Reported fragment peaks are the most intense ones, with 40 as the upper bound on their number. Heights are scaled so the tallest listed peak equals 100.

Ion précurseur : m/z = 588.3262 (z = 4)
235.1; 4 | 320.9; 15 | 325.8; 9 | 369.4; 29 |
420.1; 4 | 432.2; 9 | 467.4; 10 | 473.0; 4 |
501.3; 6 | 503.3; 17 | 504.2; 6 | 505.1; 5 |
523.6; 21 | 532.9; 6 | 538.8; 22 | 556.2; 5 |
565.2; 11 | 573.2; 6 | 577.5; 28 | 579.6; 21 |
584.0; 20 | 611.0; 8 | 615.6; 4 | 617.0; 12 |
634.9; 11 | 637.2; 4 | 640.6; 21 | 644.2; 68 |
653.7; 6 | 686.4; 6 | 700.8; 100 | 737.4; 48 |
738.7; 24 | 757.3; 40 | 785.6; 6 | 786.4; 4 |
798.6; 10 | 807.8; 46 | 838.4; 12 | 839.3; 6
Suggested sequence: [TMT6plex]-RDQPAFTPSGILTPHALGSR 99%
Modifications: a TMT 6/10/11-plex tag on the N-terminus; Chemical formula: C101[13C]4H169N30[15N]O30; Calculated monoisotopic mass: 2349.2756 Da; Intensity explained: 70%; Backbone bonds with an ion: 10 of 19; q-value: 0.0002; Taxon: Homo sapiens
Peak annotations:
432.2  y_4
503.3  y_5
320.9  y_6++
737.4  y_7
369.4  y_7++
838.4  y_8
532.9  y_10++
501.3  b_2
473.0  b_6++
523.6  b_7++
644.2  b_10++
700.8  b_11++
757.3  b_12++
807.8  b_13++
640.6  b_16+++
798.6  b_13-H2O++
584.0  precursor-H2O++++
504.2  y_5 iso1
839.3  y_8 iso1

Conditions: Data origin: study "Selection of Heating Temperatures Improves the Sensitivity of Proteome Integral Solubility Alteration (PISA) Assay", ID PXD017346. The sample is from Homo sapiens. Recorded for this sample: material: cell line lysate. The enzyme used for digestion was trypsin. Instrument used: Orbitrap Fusion. Fragmentation used: CID. Fragments were measured at unit resolution, so match them within 0.5 m/z.